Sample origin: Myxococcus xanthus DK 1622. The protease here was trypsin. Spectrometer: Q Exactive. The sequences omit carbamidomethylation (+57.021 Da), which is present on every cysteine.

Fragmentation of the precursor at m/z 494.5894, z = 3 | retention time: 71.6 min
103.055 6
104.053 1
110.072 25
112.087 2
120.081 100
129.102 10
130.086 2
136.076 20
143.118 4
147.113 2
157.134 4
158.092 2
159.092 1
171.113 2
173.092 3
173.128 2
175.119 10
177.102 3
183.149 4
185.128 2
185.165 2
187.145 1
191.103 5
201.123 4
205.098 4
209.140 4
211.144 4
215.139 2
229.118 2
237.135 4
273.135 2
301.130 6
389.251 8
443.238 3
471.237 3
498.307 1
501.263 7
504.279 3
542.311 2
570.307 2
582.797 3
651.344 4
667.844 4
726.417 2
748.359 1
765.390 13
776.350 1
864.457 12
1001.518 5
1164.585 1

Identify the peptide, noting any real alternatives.
- FGLYHVNFDTLR 99%

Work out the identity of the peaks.
H immonium 110.07, R-NH3 immonium 112.09, F immonium 120.08, Y immonium 136.08, internal-GL-CO 143.12, y1-NH3 158.09, internal-GL 171.11, y1 175.12, a2 177.10, internal-TL-CO 187.15, b2 205.10, internal-HV-CO 209.14, internal-TL 215.14, internal-HV 237.14, internal-YH-CO 273.14, internal-YH 301.13, y3 389.25, internal-GLYH 471.24, y8^2 501.26, y4 504.28, y9^2 582.80, y5 651.34, y11^2 667.84, y6-NH3 748.36, y6 765.39, y7 864.46, y8 1001.52, y9 1164.59

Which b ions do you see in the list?
b2.